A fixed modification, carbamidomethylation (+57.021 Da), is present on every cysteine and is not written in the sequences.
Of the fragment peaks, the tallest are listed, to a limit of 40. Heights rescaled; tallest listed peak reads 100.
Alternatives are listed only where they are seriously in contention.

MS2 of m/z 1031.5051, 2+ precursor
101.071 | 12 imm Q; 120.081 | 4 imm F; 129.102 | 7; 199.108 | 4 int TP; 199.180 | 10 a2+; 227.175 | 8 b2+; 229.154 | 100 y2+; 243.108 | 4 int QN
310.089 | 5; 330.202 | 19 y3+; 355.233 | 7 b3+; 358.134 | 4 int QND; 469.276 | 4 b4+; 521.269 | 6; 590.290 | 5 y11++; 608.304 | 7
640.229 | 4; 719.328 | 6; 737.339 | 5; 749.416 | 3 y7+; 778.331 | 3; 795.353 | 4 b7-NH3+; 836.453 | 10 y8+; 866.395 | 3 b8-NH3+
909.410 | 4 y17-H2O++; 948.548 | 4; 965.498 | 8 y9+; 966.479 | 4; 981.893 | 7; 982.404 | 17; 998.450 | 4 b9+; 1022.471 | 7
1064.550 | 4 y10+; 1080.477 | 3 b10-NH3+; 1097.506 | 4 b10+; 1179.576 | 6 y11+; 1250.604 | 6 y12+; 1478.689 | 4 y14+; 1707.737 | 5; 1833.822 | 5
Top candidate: LLQNDNNADVESKSGFTPL, confident
Chemical formula: C88H140N24O33; Calculated monoisotopic mass: 2061.0015 Da; Mass error: -2.8 ppm; From protein: Ankyrin-3 (ANK3, Q12955); Neutral mass: 2060.996 Da; Order not shown by the fragments: K13-F16, P18-L19

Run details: This one is from Homo sapiens. The sample: material: prefrontal cortex, sarkosyl-insoluble filament extract; clinical group: FTLD-TDP type C; extract: sarkosyl-insoluble, chymotrypsin digest; fraction: 2. Digestion protease: chymotrypsin. Acquired on Q Exactive Plus with HCD.